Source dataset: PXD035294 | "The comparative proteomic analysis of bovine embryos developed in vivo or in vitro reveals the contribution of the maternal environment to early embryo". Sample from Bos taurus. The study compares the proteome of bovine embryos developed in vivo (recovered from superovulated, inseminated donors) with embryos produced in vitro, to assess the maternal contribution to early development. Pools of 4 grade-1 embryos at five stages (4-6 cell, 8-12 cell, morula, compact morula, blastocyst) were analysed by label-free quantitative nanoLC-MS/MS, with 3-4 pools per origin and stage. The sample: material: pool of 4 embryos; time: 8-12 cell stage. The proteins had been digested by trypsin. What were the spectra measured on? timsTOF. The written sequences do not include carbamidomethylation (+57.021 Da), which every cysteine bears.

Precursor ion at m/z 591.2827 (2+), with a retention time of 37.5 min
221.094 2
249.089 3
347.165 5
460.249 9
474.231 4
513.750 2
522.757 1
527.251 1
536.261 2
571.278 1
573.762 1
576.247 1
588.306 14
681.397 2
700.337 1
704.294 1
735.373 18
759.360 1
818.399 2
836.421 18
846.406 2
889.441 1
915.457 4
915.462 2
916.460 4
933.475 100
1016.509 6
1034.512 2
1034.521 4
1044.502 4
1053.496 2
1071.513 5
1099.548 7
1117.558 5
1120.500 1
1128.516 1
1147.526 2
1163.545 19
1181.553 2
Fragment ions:
| m/z | ion |
|---|---|
| 347.165 | y(3)+ +GDR |
| 460.249 | y(4)+ +L |
| 588.306 | y(5)+ +Q |
| 735.373 | y(6)+ +F |
| 836.421 | y(7)+ +T |
| 933.475 | y(8)+ +P |
| 1034.521 | y(9)+ +T |
| 249.089 | b(2)+ +M(ox)T |
| 571.278 | y(5)-NH3+ |
| 915.462 | y(8)-H2O+ |
| 1016.509 | y(9)-H2O+ |
| 576.247 | b(5)-H2O+ |
| 221.094 | a(2)+ |
| 1181.553 | parent+ |
| 474.231 | internal-PTFQ |
Assignment: M(ox)TPTFQLGDR
Confidence in the match: 0.99
Modified residues: oxidation on M1 | Chemical formula: C50H80N14O17S | Theoretical neutral mass: 1180.5547 Da | Error: -3.2 ppm | Intensity explained: 71% | Backbone bonds with an ion: 7 of 9 | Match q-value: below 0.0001 | Protein: Zona pellucida sperm-binding protein 3 (ZP3, P48830) | Protein positions: 185-194 | Neutral mass: 1180.551 Da